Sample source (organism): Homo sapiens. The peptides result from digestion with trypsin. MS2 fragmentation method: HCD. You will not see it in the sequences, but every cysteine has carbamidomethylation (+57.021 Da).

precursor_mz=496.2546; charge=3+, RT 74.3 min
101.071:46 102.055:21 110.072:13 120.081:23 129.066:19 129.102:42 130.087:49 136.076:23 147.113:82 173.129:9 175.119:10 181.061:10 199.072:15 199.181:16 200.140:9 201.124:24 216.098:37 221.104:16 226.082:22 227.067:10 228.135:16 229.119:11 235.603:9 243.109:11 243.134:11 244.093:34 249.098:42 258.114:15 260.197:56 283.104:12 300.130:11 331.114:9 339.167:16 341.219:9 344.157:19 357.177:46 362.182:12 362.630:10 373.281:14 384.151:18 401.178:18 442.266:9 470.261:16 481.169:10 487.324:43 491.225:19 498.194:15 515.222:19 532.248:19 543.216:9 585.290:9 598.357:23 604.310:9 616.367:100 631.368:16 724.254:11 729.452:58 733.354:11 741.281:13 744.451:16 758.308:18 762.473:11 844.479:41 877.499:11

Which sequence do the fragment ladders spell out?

In neutral form, the 3+ precursor at m/z 496.2546 has a mass of 1485.742 Da.

y series, C-terminal residue first, counted from water plus a proton (19.018):
y1 147.113: +128.095 = K
y2 260.197: +113.084 = L/I
y3 373.281: +113.084 = L/I
y4 487.324: +114.043 = N
y5 616.367: +129.043 = E
y6 729.452: +113.085 = L/I
y7 844.479: +115.027 = D
Gap from the last y ion to MH+: 642.27 = residues not identified by this step

b ladder (N-terminus first), start = proton (1.007):
b2 216.098: +215.091 = a gap that fits N + T, or Q + S (order open)
b3 344.157: +128.059 = Q
b4 401.178: +57.021 = G
b5 515.222: +114.044 = N
b7 758.308: +243.086 = a gap that fits D + Q, or E + N, or G + W (order open)

Across the two ladders, b 515.222 to the complement of y 844.479: 128.06 = Q

Partial sequence: (215.091 Da)QGNQDLENLLK. I and L are not distinguished.

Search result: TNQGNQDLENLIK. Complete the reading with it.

- TN: calculated 215.091, observed 215.091
Its calculated mass is 1485.742 Da, and the precursor gives 1485.742.

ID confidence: confident, 99%
Fragment matches: 101.07 immonium Q, 102.06 immonium E, 129.10 y1-H2O+, 130.09 y1-NH3+, 147.11 y1+, 199.07 b2-NH3+, 200.14 internal-NL-CO, 201.12 internal-DL-CO, 216.10 b2+, 228.14 internal-NL, 229.12 internal-DL, 243.11 internal-NQ, 243.13 internal-LE, 244.09 internal-QD, 260.20 y2+, 300.13 internal-NQG, 341.22 internal-NLI, 344.16 b3+, 357.18 internal-QDL, 373.28 y3+, 384.15 b4-NH3+, 401.18 b4+, 470.26 internal-LENL, 487.32 y4+, 498.19 b5-NH3+, 515.22 b5+, 598.36 y5-H2O+, 616.37 y5+, 729.45 y6+, 741.28 b7-NH3+, 758.31 b7+, 844.48 y7+